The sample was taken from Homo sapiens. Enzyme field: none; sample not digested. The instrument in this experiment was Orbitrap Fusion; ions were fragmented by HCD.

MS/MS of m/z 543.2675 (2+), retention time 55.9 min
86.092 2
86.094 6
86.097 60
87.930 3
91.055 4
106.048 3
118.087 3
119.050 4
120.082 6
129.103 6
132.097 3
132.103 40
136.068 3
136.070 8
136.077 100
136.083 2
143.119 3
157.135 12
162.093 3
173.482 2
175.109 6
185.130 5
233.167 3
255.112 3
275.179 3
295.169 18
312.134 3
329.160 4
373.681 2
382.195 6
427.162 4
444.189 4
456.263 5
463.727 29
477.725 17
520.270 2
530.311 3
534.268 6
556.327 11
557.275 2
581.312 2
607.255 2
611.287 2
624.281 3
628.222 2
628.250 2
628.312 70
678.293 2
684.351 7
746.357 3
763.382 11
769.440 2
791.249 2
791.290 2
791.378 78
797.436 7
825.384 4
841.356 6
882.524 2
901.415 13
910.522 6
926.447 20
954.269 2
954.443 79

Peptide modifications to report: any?
No, none to report.

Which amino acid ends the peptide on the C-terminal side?
L/I = leucine or isoleucine.

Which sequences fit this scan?
AIDRGDYYL
Match probability: 99%
Also possible: none close

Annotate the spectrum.
ion	m/z
imm(L/I)	86.097
y1+	132.103
imm(Y)	136.077
a2+	157.135
b2+	185.130
y2+	295.169
int DRG	329.160
int DRGD	444.189
b4+	456.263
b8++	477.725
parent-H2O++	534.268
b6-NH3+	611.287
b6+	628.312
a7+	763.382
b7+	791.378
y7+	901.415
a8+	926.447
b8+	954.443

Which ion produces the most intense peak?
The m/z 136.077 peak is imm(Y), meaning the immonium ion of tyrosine.

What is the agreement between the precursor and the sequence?
Expected m/z 543.2667; deviation +1.4 ppm.

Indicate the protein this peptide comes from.
Protein-L-isoaspartate O-methyltransferase domain-containing protein 1 (PCMTD1, Q96MG8), residues 35 to 43.